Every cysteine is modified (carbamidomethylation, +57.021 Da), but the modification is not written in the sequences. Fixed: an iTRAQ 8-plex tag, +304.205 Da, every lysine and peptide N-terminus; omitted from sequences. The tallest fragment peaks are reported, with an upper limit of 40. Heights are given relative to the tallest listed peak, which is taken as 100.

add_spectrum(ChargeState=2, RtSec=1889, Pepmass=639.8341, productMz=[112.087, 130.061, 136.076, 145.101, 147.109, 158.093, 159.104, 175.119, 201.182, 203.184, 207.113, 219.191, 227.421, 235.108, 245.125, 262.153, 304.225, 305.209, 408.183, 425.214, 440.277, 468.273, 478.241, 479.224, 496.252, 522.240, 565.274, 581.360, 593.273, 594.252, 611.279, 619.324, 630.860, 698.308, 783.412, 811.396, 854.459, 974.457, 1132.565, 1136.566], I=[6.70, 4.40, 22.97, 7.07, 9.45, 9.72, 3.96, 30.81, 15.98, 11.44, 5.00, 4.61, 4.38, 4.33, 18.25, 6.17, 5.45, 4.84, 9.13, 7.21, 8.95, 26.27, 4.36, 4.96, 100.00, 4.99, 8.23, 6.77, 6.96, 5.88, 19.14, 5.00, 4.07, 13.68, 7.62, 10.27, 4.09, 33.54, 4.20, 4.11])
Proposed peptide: YLSN[Deamidated]AYSR 99%
Chemical formula: C50[13C]7H87N14[15N]O18
Monoisotopic mass: 1277.6559 Da
Precursor mass error: -1.7 ppm
Explained intensity: 71%
Backbone bonds with an ion: 7 of 7
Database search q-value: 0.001
Protein: Chloride intracellular channel protein (CLIC4, A0A452E998)
Position in protein: 220-227
Organism: Capra hircus
Stretches of unproven order: none
Fragment ions: y1 175.119 | y2 262.153 | y3 425.214 | y4 496.252 | y5 611.279 | y6 698.308 | y7 811.396 | b1 468.273 | b2 581.360 | b4 783.412 | b5 854.459 | y1-17 158.093 | y2-17 245.125 | y3-17 408.183 | y4-18 478.241 | y4-17 479.224 | y5-18 593.273 | y5-17 594.252 | a1 440.277 | int(AY-28) 207.113 | int(AY) 235.108 | imm. R-17 112.087 | imm. Y 136.076

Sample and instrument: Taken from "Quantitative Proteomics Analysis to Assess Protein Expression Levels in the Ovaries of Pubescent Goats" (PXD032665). Organism: Capra hircus. Sample details: strain: Anhui white goat; material: ovary; itraq mix: prepubertal and pubertal ovaries. Proteolysis: trypsin. Recorded on Q Exactive HF.